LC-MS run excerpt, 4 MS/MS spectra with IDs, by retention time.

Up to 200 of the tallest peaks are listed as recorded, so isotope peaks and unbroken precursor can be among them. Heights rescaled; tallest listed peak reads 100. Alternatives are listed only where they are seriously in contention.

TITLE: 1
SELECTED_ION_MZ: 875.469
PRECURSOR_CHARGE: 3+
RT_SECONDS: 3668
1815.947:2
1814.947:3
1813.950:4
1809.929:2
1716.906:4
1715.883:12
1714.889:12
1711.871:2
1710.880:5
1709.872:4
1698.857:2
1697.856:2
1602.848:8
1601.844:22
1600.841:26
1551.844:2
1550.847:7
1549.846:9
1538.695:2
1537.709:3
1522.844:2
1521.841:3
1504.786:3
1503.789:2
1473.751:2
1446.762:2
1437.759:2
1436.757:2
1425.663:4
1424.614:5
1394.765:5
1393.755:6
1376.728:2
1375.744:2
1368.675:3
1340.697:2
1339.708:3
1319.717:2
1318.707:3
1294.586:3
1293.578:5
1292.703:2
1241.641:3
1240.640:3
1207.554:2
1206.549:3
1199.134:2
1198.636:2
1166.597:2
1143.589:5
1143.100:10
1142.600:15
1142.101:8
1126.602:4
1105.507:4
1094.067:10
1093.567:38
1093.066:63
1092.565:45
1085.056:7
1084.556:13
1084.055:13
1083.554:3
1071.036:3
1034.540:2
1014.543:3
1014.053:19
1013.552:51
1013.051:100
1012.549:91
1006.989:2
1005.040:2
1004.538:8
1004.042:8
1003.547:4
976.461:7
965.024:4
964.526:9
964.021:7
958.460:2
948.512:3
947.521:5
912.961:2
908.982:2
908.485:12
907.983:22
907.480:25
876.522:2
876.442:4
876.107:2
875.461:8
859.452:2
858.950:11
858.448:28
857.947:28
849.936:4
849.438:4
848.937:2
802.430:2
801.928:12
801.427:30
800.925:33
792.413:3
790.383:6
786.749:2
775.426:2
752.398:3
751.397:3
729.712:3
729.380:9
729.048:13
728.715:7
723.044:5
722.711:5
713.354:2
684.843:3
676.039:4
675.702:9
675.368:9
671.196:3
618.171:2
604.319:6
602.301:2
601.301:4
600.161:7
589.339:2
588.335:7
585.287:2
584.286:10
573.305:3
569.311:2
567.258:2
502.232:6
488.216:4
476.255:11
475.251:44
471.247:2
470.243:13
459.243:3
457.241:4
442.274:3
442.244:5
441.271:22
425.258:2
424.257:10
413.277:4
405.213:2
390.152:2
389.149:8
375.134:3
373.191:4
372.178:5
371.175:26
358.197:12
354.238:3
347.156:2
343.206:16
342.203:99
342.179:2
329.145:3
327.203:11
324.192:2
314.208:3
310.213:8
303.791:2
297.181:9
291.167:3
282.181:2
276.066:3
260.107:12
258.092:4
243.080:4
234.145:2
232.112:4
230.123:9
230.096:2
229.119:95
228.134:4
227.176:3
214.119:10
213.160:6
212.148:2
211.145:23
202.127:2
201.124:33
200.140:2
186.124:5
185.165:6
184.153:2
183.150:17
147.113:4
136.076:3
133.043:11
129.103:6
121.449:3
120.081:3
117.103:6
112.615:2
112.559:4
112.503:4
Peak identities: y1-H2O at 129.10 | immonium C(cam) at 133.04 | immonium Y at 136.08 | y1 at 147.11 | PI-CO internal at 183.15 | PI-CO internal isotope at 184.15 | LV-CO internal at 185.17 | VN-CO internal at 186.12 | a2 at 201.12 | a2 isotope at 202.13 | PI internal at 211.15 | PI internal isotope at 212.15 | LV internal at 213.16 | VN internal at 214.12 | LL internal at 227.18 | b2 at 229.12 | C[+57.0215]P-CO internal at 230.10 | b2 isotope at 230.12 | VC[+57.0215]-CO internal at 232.11 | y2 at 234.15 | C[+57.0215]P internal at 258.09 | VC[+57.0215] internal at 260.11 | y3 at 291.17 | PIV internal at 310.21 | a3 at 314.21 | b3-H2O at 324.19 | IVN internal at 327.20 | PSGS internal at 329.15 | b3 at 342.20 | b3 isotope at 343.21 | C[+57.0215]PI internal at 371.18 | C[+57.0215]PI internal isotope at 372.18 | LVC[+57.0215] internal at 373.19 | a4 at 413.28 | PIVN internal at 424.26 | PIVN internal isotope at 425.26 | b4 at 441.27 | b4 isotope at 442.27 | y5-H2O at 457.24 | LVC[+57.0215]P internal at 470.24 | LVC[+57.0215]P internal isotope at 471.25 | y5 at 475.25 | y5 isotope at 476.26 | a5 at 573.31 | y6 at 588.34 | y6 isotope at 589.34 | b5 at 601.30 | b5 isotope at 602.30 | y7 at 751.40 | y7 isotope at 752.40 | y15-NH3++ at 792.41 | y15++ at 800.93 | y15++ isotope at 801.43 | y15++ 2nd isotope at 801.93 | y15++ 3rd isotope at 802.43 | y16-H2O++ at 848.94 | y16-NH3++ at 849.44 | y16-NH3++ isotope at 849.94 | y16++ at 857.95 | y16++ isotope at 858.45 | y16++ 2nd isotope at 858.95 | y16++ 3rd isotope at 859.45 | parent+++ at 875.46 | y17++ at 907.48 | y17++ isotope at 907.98 | y17++ 2nd isotope at 908.49 | y17++ 3rd isotope at 908.98 | y9 at 947.52 | y18++ at 964.02 | y18++ isotope at 964.53 | y18++ 2nd isotope at 965.02 | y19-H2O++ at 1003.55 | y19-NH3++ at 1004.04 | y19-NH3++ isotope at 1004.54 | y19-NH3++ 2nd isotope at 1005.04 | y19++ at 1012.55 | y19++ isotope at 1013.05 | y19++ 2nd isotope at 1013.55 | y19++ 3rd isotope at 1014.05 | y20-H2O++ at 1083.55 | y20-NH3++ at 1084.06 | y20-NH3++ isotope at 1084.56 | y20-NH3++ 2nd isotope at 1085.06 | y20++ at 1092.57 | y20++ isotope at 1093.07 | y20++ 2nd isotope at 1093.57 | y20++ 3rd isotope at 1094.07 | y21++ at 1142.10 | y21++ isotope at 1142.60 | y21++ 2nd isotope at 1143.10 | y22++ at 1198.64 | y22++ isotope at 1199.13 | y12 at 1318.71 | y12 isotope at 1319.72 | y13 at 1446.76 | y14 at 1503.79 | y14 isotope at 1504.79 | y15 at 1600.84 | y15 isotope at 1601.84 | y15 2nd isotope at 1602.85 | y16-NH3 at 1697.86 | y16-NH3 isotope at 1698.86 | y16 at 1714.89 | y16 isotope at 1715.88 | y17 at 1813.95 | y17 isotope at 1814.95 | y17 2nd isotope at 1815.95
Possible identities:
1) DLLVC[+57.0215]PIVNPGQTNRPVYLPSGSK	high
Modified residues: carbamidomethylation on C5 | Molecular formula: C116H190N32O35S | Theoretical neutral mass: 2623.3792 Da | Protein: Uncharacterized protein LOC116290231 (LOC116290231, A0A6P8HK77)

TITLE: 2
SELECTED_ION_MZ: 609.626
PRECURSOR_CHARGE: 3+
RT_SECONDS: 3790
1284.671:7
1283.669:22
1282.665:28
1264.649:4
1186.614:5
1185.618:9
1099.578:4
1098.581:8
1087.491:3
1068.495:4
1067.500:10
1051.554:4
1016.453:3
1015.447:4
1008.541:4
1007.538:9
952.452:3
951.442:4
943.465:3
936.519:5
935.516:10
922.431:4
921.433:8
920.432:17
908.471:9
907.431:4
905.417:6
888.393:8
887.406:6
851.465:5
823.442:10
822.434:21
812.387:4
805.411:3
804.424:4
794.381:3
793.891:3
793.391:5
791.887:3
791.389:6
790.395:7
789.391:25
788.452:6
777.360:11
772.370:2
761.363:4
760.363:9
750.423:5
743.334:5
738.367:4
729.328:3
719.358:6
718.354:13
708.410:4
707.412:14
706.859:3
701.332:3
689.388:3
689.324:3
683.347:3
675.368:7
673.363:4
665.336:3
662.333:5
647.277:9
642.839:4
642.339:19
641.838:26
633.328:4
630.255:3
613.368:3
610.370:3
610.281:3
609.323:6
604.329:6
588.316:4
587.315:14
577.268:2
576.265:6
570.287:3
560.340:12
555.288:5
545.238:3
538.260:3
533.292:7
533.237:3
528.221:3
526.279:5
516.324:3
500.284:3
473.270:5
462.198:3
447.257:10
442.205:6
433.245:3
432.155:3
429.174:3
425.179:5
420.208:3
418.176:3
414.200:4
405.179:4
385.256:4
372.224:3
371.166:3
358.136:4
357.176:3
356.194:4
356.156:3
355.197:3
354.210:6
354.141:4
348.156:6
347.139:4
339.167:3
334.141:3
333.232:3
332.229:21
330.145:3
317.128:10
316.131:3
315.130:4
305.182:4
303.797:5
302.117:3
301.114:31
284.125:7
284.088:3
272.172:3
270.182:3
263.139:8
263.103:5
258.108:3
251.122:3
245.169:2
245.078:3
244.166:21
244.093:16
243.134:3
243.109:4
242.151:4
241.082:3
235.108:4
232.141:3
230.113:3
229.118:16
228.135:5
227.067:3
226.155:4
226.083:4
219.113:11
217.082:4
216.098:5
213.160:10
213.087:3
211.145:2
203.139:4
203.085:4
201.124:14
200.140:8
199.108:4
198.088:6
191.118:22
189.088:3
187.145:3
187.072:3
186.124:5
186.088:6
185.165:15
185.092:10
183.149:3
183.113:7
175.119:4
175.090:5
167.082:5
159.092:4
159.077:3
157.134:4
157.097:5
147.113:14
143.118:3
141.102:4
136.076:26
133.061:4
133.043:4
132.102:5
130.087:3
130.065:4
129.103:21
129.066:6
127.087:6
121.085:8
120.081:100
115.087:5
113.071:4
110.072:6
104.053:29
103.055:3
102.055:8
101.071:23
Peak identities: immonium Q at 101.07 | immonium M at 104.05 | immonium F at 120.08 | immonium F isotope at 121.09 | y1-H2O at 129.10 | y1-NH3 at 130.09 | y1 at 147.11 | a2 at 191.12 | b2 at 219.11 | y2-H2O at 226.16 | y4-H2O++ at 228.14 | y2 at 244.17 | y2 isotope at 245.17 | ADQ internal at 315.13 | AMN internal at 317.13 | FAD internal at 334.14 | MNT internal at 347.14 | y3-NH3 at 355.20 | QNL internal at 356.19 | DQN internal at 358.14 | y3 at 372.22 | b4 at 405.18 | AMNT internal at 418.18 | ADQN internal at 429.17 | FADQ internal at 462.20 | y4 at 473.27 | b5 at 533.24 | y5-NH3 at 570.29 | y5 at 587.32 | y5 isotope at 588.32 | b6-NH3 at 630.26 | b6 at 647.28 | y6-NH3 at 701.33 | y6 at 718.35 | y6 isotope at 719.36 | b7-NH3 at 743.33 | b7 at 760.36 | b7 isotope at 761.36 | y7-NH3 at 772.37 | y7 at 789.39 | y7 isotope at 790.40 | b8 at 907.43 | y8 at 920.43 | y8 isotope at 921.43 | y8 2nd isotope at 922.43 | y9 at 1067.50 | y9 isotope at 1068.50
Possible identities:
1) AFADQNLFMAMNTQPK	high
Modified residues: none | Molecular formula: C80H123N21O24S2 | Theoretical neutral mass: 1825.8491 Da

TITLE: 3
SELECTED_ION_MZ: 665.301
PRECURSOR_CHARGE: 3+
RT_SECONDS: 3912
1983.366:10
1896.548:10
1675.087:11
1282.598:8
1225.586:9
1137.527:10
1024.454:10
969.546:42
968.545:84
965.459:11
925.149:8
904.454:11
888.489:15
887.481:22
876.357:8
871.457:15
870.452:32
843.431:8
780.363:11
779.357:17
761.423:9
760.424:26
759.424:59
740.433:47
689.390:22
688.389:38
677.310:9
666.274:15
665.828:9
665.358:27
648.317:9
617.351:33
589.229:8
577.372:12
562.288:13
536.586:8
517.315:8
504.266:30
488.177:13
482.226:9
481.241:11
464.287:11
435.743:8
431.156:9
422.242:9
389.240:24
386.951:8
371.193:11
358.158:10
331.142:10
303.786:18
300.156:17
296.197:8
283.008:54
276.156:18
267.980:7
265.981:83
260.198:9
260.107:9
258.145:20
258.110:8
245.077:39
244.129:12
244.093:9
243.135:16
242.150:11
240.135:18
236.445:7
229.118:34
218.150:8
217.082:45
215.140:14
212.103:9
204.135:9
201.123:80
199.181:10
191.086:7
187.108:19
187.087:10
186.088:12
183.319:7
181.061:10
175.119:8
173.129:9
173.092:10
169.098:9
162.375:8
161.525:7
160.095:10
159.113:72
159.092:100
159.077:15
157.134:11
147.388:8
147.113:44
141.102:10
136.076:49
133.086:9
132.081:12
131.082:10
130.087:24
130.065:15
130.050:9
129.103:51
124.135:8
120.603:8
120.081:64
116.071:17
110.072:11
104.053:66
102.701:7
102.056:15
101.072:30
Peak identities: immonium Q at 101.07 | immonium E at 102.06 | immonium M at 104.05 | y1-H2O at 129.10 | y1-NH3 at 130.09 | y1 at 147.11 | immonium W at 159.09 | immonium W isotope at 160.10 | a2 at 217.08 | b2 at 245.08 | y2-H2O at 258.15 | y2 at 276.16 | ALD internal at 300.16 | MQA internal at 331.14 | DLE internal at 358.16 | AALD internal at 371.19 | y3 at 389.24 | b3 at 431.16 | b4 at 488.18 | y4 at 504.27 | b5 at 589.23 | y5 at 617.35 | y6 at 688.39 | y6 isotope at 689.39 | y7 at 759.42 | y7 isotope at 760.42 | y7 2nd isotope at 761.42 | y8-NH3 at 870.45 | y8-NH3 isotope at 871.46 | y8 at 887.48 | y8 isotope at 888.49
Possible identities:
1) DEWGTGQDSMQAALDLEK	high
Modified residues: none | Molecular formula: C83H128N22O33S | Theoretical neutral mass: 1992.8735 Da | Protein: Ferritin (LOC116295310, A0A6P8I236)

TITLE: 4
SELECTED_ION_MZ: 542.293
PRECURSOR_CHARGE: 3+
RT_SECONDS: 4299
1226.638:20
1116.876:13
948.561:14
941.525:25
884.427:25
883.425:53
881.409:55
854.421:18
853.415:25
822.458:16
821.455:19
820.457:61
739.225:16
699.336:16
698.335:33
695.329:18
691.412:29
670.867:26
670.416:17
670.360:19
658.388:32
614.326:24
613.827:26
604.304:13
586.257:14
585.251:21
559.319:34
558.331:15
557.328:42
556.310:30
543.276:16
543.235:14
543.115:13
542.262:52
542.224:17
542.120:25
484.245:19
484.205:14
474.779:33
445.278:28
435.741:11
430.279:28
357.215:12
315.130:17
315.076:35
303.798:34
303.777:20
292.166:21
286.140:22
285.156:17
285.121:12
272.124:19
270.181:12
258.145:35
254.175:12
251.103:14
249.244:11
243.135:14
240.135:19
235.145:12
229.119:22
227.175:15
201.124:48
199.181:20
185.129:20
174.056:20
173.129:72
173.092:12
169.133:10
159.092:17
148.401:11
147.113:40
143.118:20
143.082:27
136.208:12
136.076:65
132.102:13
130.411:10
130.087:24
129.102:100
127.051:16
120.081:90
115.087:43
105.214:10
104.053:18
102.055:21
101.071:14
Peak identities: immonium E at 102.06 | immonium F at 120.08 | y1-H2O at 129.10 | y1-NH3 at 130.09 | immonium Y at 136.08 | y1 at 147.11 | a3 at 258.15 | VNA internal at 285.16 | b3 at 286.14 | y4 at 445.28 | y8++ at 474.78 | y9++ at 556.31 | y10++ at 613.83 | y10++ isotope at 614.33 | y11++ at 670.36 | y11++ isotope at 670.87 | y6 at 691.41 | y7 at 820.46 | y7 isotope at 821.46 | y7 2nd isotope at 822.46 | y8 at 948.56 | y10 at 1226.64
Possible identities:
1) DGLIDYKEFVNALK	high
Modified residues: none | Molecular formula: C75H117N17O23 | Theoretical neutral mass: 1623.8508 Da | Protein: Nesprin-1-like (LOC116308019, A0A6P8J3K3)

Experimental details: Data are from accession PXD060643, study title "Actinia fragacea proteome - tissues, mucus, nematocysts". The sample material stems from Actinia fragacea. Conditions of this sample: extract: SDT buffer protein extract, trypsin digest. The digest was prepared with trypsin. The spectra come from Q Exactive HF, and fragmentation was by HCD.